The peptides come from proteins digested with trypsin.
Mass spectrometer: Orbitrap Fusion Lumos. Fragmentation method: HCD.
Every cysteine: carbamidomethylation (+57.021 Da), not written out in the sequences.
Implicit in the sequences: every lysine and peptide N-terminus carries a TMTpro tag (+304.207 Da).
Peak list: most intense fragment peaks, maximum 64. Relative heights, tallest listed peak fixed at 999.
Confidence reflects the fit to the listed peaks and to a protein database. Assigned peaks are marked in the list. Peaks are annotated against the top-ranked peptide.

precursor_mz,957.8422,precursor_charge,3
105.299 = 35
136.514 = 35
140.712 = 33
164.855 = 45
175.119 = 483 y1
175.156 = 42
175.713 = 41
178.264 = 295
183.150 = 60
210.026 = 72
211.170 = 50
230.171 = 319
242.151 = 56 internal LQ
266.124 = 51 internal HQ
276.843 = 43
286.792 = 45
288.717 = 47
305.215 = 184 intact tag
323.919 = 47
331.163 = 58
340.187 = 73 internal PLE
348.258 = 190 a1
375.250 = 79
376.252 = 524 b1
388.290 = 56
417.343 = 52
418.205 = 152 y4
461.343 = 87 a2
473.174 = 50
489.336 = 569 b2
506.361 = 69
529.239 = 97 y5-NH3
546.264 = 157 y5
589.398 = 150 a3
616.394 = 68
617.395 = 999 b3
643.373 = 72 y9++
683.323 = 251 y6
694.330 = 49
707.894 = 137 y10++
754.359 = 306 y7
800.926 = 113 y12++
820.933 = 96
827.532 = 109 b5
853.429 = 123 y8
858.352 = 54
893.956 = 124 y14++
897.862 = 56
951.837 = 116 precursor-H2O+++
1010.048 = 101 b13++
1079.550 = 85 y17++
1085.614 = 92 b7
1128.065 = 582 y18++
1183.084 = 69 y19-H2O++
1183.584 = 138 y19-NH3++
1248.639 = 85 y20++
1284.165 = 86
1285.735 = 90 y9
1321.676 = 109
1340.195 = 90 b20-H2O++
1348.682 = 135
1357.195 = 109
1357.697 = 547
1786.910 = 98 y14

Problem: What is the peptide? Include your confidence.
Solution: ALQPLEEGEGEEKVAHQAGDR
Match probability: 0.99

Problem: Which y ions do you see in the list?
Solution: y1, y4, y5, y6, y7, y8, y9, y10, y12, y14, y17, y18 and y20.